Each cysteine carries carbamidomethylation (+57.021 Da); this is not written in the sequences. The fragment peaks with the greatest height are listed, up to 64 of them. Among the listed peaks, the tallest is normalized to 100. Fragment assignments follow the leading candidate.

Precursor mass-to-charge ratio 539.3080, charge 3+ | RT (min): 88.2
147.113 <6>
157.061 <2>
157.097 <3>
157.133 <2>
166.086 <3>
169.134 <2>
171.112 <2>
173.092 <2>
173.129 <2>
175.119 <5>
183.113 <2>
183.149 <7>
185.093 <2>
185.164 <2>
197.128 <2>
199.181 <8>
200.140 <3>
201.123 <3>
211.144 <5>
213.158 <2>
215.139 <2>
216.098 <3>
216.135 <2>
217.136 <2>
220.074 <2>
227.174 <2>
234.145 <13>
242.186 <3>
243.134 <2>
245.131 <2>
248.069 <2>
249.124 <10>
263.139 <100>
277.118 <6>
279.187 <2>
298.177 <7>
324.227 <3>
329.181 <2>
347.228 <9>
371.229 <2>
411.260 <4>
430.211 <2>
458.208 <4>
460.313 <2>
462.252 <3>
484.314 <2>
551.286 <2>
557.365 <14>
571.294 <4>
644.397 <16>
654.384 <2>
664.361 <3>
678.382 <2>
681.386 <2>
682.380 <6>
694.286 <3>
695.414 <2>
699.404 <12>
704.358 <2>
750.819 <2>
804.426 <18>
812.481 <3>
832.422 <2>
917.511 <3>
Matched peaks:
| m/z | ion |
|---|---|
| 147.113 | y(1) +K |
| 234.145 | y(2) +S |
| 347.228 | y(3) +I |
| 460.313 | y(4) +I |
| 557.365 | y(5) +P |
| 279.187 | y(5) 2+ |
| 644.397 | y(6) +S |
| 804.426 | y(7) +C |
| 917.511 | y(8) +I |
| 242.186 | b(2) +IK |
| 371.229 | b(3) +E |
| 484.314 | b(4) +L |
| 699.404 | b(6) +TN |
| 812.481 | b(7) +I |
| 216.135 | y(2)-H2O |
| 681.386 | b(6)-H2O |
| 682.380 | b(6)-NH3 |
| 298.177 | int. SPI |
| 324.227 | int. PII |
| 329.181 | int. LTN |
| 411.260 | int. SPII |
| 458.208 | int. ICSP |
Plausible peptides:
1) IKELTNICSPIISK (prob. 99%)
Modified residues: only the fixed ones
Elemental formula: C71H126N18O22S
Precursor mass error: +0.4 ppm
Explained intensity: 38%
Bonds covered: 11 of 13
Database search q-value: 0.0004
Species: Rattus norvegicus
Observed mass: 1614.902 Da
Stretches of unproven order: I1-K2, T5-N6

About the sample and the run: The sample material stems from Rattus norvegicus. Sample details: strain: Sprague-Dawley; material: liver; treatment: none (standard diet alone); dose: 0 mg/kg body weight; medium: standard diet; time: 12 weeks. Proteins were digested with trypsin. For these measurements the instrument was Q Exactive and fragmentation was done by HCD.